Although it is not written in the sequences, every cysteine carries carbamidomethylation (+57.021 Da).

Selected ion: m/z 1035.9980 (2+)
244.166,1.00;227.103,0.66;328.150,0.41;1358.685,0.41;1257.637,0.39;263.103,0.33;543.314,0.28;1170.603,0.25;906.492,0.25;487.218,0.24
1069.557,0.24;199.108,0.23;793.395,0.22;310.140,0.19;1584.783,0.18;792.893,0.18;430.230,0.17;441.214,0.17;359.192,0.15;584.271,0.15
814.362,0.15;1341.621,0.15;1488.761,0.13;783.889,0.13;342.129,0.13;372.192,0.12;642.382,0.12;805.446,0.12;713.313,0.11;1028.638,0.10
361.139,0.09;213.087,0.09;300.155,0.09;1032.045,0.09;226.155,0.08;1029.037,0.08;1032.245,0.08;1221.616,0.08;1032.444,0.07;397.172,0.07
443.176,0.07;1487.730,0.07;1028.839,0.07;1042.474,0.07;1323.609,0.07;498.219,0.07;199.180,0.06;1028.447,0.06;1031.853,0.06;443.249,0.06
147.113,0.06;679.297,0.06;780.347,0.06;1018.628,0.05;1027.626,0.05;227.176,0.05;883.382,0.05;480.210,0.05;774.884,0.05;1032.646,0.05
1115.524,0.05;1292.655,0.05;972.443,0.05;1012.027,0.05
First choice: (-17.03)-QLFDPETSTYTYVIADPK (near certain)
Formula: C96H139N19O32
Calculated mass: 2069.9834 Da
Precursor mass error: -0.9 ppm
Backbone bonds with an ion: 15 of 17
Protein: Slr1259 protein (slr1259, P73799)
Stretches of unproven order: Q1-F3
Ions assigned: 244.17 -> y2, 227.10 -> PE internal, 328.15 -> PET internal, 1358.69 -> y12, 1257.64 -> y11, 263.10 -> FD internal, 543.31 -> y5, 1170.60 -> y10, 906.49 -> y8, 487.22 -> b4, 1069.56 -> y9, 199.11 -> PE-CO internal, 793.40 -> y14^2+ iso1, 310.14 -> PET-H2O internal, 1584.78 -> y14, 792.89 -> y14^2+, 430.23 -> y4, 359.19 -> y3, 584.27 -> b5, 814.36 -> b7, 783.89 -> y14-H2O^2+, 342.13 -> DPE internal, 372.19 -> b3, 642.38 -> y6, 805.45 -> y7, 713.31 -> b6, 213.09 -> DP internal, 300.16 -> IAD internal, 226.16 -> y2-H2O, 443.18 -> DPET internal, 1487.73 -> y13, 147.11 -> y1, 679.30 -> PETSTY internal, 883.38 -> b8-H2O

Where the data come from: The sample analysed here came from Synechocystis sp. PCC 6803 substr. GT-I. Sample conditions: strain: PCC 6803 substrain GT-I; material: cells; medium: BG-11; setting: turbidostat photobioreactor, artificial day-night light regime, 7% CO2. Digestion protease: trypsin. Instrument used: Q Exactive HF. Fragmentation used: HCD.